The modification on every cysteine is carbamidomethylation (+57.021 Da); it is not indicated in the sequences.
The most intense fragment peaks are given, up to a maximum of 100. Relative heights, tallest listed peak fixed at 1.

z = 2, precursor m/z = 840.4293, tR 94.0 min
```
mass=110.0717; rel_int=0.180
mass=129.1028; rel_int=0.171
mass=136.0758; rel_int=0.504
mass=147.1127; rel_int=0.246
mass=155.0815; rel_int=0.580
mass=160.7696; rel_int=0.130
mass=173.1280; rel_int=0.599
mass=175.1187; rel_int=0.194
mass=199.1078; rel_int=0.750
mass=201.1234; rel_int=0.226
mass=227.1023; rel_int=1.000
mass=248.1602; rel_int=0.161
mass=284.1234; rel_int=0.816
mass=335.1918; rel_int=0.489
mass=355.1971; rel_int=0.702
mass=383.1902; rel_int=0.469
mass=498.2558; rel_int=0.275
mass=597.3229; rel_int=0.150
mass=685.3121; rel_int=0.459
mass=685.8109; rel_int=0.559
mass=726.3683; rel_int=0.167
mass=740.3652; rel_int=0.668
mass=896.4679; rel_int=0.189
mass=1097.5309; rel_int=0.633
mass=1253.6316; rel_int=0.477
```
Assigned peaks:
| m/z | ion |
|---|---|
| 129.1028 | y1-18 |
| 136.0758 | immonium Y |
| 147.1127 | y1 |
| 173.1280 | a2 |
| 199.1078 | internal PE-28 |
| 201.1234 | b2 |
| 227.1023 | internal PE |
| 248.1602 | y2 |
| 284.1234 | internal PEG |
| 335.1918 | y3 |
| 383.1902 | internal PEGV |
| 498.2558 | y4 |
| 597.3229 | y5 |
| 726.3683 | y6 |
| 740.3652 | y14^2 |
| 896.4679 | y8 |
| 1097.5309 | y10 |
| 1253.6316 | y12 |
Peptide: SLPEGVSNGIEVYSTK, 99%
Modifications: none; Chemical formula: C73H118N18O27; Theoretical neutral mass: 1678.8414 Da; Precursor error: +1.6 ppm; Matched intensity: 74%; Backbone bonds with an ion: 10 of 15; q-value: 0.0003; Source protein: Inter-alpha-trypsin inhibitor heavy chain H3 (ITIH3, A0A8P0SJ97); Precursor neutral mass: 1678.844 Da

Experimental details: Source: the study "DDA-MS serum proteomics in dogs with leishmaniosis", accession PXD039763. The sample comes from Canis lupus familiaris. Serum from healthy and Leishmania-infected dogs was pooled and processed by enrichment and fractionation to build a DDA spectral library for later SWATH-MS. Sample details: material: serum; extract: SCX elution 100 mM NH4HCO3. Protease used: trypsin. The mass spectrometer used for acquisition was Q Exactive.